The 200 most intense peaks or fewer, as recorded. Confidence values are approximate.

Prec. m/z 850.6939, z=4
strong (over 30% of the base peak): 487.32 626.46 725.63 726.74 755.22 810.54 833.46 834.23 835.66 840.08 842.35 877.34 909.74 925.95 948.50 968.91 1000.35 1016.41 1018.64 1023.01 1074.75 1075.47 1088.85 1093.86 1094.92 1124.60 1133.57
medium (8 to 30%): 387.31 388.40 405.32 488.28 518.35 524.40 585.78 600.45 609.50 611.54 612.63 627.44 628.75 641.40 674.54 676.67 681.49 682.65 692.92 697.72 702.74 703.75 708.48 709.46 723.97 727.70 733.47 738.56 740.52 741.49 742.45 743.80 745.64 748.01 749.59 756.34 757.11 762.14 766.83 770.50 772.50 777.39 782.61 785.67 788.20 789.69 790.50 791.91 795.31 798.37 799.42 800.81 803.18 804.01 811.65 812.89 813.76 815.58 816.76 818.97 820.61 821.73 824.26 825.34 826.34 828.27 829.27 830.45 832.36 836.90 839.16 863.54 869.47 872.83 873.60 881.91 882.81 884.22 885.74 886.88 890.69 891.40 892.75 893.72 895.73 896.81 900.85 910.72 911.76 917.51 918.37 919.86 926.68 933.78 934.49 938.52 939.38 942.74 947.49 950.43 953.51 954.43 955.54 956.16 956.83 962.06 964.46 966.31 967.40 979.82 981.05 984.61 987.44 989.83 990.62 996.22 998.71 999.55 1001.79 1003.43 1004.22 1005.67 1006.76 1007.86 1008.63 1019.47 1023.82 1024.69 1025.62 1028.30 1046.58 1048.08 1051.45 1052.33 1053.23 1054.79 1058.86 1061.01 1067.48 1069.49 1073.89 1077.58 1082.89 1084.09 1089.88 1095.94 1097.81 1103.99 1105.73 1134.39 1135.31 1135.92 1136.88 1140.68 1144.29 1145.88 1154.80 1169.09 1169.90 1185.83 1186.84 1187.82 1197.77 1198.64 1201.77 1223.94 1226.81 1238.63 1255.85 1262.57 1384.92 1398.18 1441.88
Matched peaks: [(405.32, "y3 +EEK"), (681.49, "y5 +YL"), (810.54, "y6 +E"), (909.74, "y7 +V"), (1023.01, "y8 +I"), (1093.86, "y9 +A"), (1082.89, "y19^2"), (1133.57, "y20^2 +T"), (626.46, "b6"), (725.63, "b7 +V"), (893.72, "b9 +PA"), (1006.76, "b10 +L"), (1135.92, "b11 +E"), (627.44, "b6 13C"), (726.74, "b7 13C"), (910.72, "y7 13C"), (1023.82, "y8 13C"), (1094.92, "y9 13C")]
Likeliest peptide: INPLGMVPALETEEDGLLIDSVAIVEYLEEK (confidence 0.90)
Formula: C152H247N33O52S
Theoretical neutral mass: 3398.7419 Da
Precursor error: +1.4 ppm
Explained intensity: 15%
Residues whose order the peaks leave open: I1-M6, P8-A9, E13-V22, Y27-L28, E29-K31

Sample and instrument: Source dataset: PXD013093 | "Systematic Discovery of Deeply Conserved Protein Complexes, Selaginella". The origin of the sample is Selaginella moellendorffii. Sample conditions: run type: fraction series; material: green tissue; extract: native protein extract, size exclusion chromatography; fraction: SEC fraction 26. The digest was prepared with trypsin. Instrument = Orbitrap Fusion Lumos. Fragment masses are of low resolution, good to about 0.5 m/z.